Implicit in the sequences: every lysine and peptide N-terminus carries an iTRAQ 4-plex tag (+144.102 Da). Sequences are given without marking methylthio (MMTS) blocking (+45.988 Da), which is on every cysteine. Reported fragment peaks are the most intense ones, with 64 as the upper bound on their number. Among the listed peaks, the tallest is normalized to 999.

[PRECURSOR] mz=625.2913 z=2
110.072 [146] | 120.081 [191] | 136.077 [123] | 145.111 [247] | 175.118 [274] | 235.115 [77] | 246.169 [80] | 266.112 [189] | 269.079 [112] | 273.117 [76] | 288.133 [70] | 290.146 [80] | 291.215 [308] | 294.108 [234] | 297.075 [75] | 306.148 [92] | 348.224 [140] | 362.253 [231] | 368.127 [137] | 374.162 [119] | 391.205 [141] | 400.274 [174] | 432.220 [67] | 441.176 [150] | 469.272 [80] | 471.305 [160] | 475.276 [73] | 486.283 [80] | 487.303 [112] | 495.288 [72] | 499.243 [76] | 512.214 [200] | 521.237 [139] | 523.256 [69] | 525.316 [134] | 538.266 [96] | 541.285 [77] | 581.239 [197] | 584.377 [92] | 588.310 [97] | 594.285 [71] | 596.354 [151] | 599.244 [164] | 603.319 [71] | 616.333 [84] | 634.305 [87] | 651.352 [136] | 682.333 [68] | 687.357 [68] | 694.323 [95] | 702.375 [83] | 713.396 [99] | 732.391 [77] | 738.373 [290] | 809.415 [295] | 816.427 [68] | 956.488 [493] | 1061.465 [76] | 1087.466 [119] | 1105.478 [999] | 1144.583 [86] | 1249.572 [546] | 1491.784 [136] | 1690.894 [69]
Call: CFASLFTDR
ID confidence: high
Modifications: only the fixed ones
Elemental formula: C52[13C]3H84N13[15N]O15S2
Theoretical neutral mass: 1248.5753 Da
Intensity explained: 39%
Backbone bonds with an ion: 7 of 8
Precursor neutral mass: 1248.568 Da
Residues the ladder does not order: F6-T7
Interpreted peaks:
175.118	y1
290.146	y2
538.266	y4
651.352	y5
738.373	y6
809.415	y7
956.488	y8
294.108	b1
441.176	b2
512.214	b3
599.244	b4
273.117	y2-NH3
374.162	y3-NH3
521.237	y4-NH3
581.239	b4-H2O
694.323	b5-H2O
266.112	a1
288.133	internal FAS-H2O
306.148	internal FAS
120.081	F immonium
145.111	tag ion
Probably co-isolated: LAAALESQSEHPIAAGIVAYAK/4 at m/z 625.35, with y1 291.215, y2 362.253, b4 471.305, y3 525.316, y4 596.354, b16 1690.894

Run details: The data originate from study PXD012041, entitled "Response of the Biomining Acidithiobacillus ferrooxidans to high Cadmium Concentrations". Species sampled: Acidithiobacillus ferrooxidans ATCC 53993. Experimental condition: strain: ATCC 53993; material: cells; itraq mix: control (114), adapted to 100 mM CdSO4 (115), 60 min shock in 75 mM CdSO4 (116). The proteins had been digested by trypsin. Tandem mass spectra were obtained on TripleTOF 5600.